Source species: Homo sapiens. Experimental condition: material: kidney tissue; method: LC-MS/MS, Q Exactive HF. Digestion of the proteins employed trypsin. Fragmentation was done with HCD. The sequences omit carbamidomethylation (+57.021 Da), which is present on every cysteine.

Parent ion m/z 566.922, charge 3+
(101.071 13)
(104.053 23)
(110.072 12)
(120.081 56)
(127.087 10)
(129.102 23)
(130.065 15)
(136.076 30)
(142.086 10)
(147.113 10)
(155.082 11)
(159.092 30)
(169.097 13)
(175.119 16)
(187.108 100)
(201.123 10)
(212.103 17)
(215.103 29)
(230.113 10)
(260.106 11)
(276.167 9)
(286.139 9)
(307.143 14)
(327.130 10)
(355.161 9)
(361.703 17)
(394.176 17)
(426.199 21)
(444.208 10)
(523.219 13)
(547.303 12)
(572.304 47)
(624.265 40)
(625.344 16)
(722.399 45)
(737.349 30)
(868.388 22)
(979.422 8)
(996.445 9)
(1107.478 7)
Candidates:
1. DVASAMQQMLTESCK (confidence 99%)
PTMs: only the fixed ones
Monoisotopic mass: 1697.7423 Da
Cleavages seen: 11 of 14
Protein: E3 ubiquitin-protein ligase LRSAM1 (LRSAM1, Q6UWE0)
Protein's organism: Homo sapiens
Order not fixed by the main ion series: D1-V2, S4-A5, M6-Q7
Peak identities:
y1	147.113
y2	307.143
y3	394.176
y4	523.219
y5	624.265
y6	737.349
y7	868.388
y8	996.445
b2	215.103
b3	286.139
b5	444.208
y1-H2O	129.102
y8-NH3	979.422
y9-NH3	1107.478
b4-H2O	355.161
b5-H2O	426.199
a2	187.108
ASA-H2O internal	212.103
ASA internal	230.113
MQ internal	260.106
immonium Q	101.071
immonium M	104.053